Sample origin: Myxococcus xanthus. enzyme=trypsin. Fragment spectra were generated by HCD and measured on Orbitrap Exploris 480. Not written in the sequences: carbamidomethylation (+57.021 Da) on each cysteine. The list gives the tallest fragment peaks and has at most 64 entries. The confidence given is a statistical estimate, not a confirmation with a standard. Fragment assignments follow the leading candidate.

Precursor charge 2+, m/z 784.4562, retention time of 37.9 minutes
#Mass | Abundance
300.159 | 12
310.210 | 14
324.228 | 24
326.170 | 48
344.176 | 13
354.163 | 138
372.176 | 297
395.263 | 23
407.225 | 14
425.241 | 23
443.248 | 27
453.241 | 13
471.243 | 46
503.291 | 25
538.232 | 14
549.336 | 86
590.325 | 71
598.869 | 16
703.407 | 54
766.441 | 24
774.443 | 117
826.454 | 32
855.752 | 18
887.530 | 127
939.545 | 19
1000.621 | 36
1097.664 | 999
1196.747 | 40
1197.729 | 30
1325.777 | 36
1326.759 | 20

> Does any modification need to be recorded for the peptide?
No modifications to list.

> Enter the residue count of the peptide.
Number of residues: 14.

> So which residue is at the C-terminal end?
Arginine (R)

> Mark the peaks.
y4 at 503.291 | y5 at 590.325 | y6 at 703.407 | y7 at 774.443 | y8 at 887.530 | y9 at 1000.621 | y10 at 1097.664 | y10++ at 549.336 | y11++ at 598.869 | y12 at 1325.777 | b3 at 372.176 | b4 at 471.243 | b3-H2O at 354.163 | a4 at 443.248 | int(VPI) at 310.210 | int(PII) at 324.228 | int(EVP) at 326.170 | int(PIIA) at 395.263

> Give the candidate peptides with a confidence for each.
ELEVPIIALSQLSR
Reliability: 99%
Alternatives: -

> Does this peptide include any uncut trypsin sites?
Zero.

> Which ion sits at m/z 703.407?
At m/z 703.407: y6, corresponding to the last 6 residues (LSQLSR), charge 1+.

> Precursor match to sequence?
We calculate m/z 784.4563, so the error is -0.2 ppm.